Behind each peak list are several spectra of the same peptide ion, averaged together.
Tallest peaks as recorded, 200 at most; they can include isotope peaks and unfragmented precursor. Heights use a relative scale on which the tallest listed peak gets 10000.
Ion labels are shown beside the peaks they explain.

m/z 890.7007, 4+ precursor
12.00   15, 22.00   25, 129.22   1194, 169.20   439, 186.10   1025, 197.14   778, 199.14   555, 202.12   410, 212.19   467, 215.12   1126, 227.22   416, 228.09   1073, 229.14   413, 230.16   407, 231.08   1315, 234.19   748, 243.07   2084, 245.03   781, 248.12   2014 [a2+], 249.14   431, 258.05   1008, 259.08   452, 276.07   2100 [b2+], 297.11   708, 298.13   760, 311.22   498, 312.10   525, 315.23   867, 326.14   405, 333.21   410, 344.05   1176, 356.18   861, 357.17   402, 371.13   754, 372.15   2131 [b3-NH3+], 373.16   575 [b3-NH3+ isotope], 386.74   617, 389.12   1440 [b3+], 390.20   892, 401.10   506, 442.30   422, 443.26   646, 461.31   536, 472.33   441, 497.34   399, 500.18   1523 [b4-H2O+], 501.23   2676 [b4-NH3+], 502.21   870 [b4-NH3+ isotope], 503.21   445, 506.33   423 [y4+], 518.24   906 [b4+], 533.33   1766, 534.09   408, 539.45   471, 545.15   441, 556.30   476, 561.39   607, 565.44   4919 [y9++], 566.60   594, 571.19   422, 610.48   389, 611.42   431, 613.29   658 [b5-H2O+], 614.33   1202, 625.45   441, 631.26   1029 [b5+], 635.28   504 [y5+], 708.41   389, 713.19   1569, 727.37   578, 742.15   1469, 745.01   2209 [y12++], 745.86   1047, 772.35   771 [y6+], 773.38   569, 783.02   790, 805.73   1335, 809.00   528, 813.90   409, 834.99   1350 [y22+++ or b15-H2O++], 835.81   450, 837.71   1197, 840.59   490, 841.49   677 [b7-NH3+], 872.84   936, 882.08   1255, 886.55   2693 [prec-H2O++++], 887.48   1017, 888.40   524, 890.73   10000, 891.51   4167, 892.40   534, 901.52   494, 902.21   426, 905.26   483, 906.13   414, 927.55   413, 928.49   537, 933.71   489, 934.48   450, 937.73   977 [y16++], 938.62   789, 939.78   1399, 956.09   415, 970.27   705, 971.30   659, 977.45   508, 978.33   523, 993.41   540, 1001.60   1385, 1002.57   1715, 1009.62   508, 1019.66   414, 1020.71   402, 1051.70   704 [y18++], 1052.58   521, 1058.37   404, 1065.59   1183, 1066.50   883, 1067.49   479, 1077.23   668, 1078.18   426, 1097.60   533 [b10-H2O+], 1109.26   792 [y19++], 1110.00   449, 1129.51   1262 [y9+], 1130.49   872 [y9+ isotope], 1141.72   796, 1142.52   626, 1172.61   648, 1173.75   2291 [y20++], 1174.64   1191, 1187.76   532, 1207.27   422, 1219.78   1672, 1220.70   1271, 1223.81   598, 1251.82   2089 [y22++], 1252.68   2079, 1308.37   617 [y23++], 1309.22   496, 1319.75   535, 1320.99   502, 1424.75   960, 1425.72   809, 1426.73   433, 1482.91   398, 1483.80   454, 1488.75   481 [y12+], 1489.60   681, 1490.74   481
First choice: QFIEILNSLGVEDVETVGKPFDPM(+15.99)LHEAIM(+15.99)R, 0.99
Monoisotopic mass: 3558.7738 Da; Explained intensity: 29%; Bonds covered: 15 of 30; Order not shown by the fragments: Q1-F2, L6-S8, G10-V11, V14-E15, T16-K19, P20-D22, P23-L25, A28-R31

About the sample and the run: In terms of species, the sample is from Zea mays. Fragment ions were generated by HCD. Low-resolution MS/MS; allow 0.5 m/z on fragment masses.